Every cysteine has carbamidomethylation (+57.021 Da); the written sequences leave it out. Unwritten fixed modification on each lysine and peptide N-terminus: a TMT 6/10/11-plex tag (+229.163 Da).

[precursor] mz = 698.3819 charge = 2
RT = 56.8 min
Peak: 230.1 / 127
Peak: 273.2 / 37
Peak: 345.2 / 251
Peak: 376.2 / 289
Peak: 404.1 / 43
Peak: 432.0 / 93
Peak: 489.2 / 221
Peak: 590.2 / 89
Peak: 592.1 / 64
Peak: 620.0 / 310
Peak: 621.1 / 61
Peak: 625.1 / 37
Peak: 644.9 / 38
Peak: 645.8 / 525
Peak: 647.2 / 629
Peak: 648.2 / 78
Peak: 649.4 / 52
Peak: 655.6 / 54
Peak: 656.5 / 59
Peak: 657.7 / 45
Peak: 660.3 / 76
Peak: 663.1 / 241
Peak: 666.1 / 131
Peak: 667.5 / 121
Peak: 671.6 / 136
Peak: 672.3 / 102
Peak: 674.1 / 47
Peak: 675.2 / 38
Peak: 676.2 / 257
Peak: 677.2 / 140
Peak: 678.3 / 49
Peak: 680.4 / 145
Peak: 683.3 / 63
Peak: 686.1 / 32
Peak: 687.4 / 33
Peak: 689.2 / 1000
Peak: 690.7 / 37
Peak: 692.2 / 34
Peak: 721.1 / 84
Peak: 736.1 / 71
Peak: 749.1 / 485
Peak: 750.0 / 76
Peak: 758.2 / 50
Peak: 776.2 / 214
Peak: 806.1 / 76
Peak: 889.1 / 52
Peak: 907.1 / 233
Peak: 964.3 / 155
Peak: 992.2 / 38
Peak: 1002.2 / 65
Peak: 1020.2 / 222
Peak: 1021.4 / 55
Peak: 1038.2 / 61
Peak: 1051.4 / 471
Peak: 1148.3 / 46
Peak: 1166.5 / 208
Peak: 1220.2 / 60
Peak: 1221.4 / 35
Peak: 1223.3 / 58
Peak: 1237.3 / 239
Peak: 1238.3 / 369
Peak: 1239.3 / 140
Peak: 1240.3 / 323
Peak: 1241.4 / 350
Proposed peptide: DSGMEGTLK, 99%
Elemental formula: C53[13C]8H104N12[15N]2O20S
Monoisotopic mass: 1394.7481 Da
Intensity explained: 53%
Protein: Apoptosis-stimulating of p53 protein 1 (Ppp1r13b, Q62415)
Taxon: Mus musculus
Observed mass: 1394.749 Da
Stretches of unproven order: G3-M4
Labelled peaks:
345.2 → b1
376.2 → y1
404.1 → a2
432.0 → b2
489.2 → y2
590.2 → y3
592.1 → a4
620.0 → b4
621.1 → b4 13C
647.2 → y4
648.2 → y4 13C
689.2 → precursor-H2O²⁺
721.1 → a5
749.1 → b5
750.0 → b5 13C
758.2 → y5-H2O
776.2 → y5
806.1 → b6
907.1 → b7
964.3 → y7
992.2 → a8
1002.2 → b8-H2O
1020.2 → b8
1021.4 → b8 13C
1051.4 → y8

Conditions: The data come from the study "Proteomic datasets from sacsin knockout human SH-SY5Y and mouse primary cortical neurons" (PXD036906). The sample was sourced from Mus musculus. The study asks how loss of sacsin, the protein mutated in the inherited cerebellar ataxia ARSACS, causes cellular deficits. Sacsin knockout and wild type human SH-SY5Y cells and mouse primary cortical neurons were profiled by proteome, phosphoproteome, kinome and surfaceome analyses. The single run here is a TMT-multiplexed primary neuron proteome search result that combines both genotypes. Protein cleavage by trypsin. Fragmentation mode: CID. The fragment scans are low resolution (about ±0.5 m/z).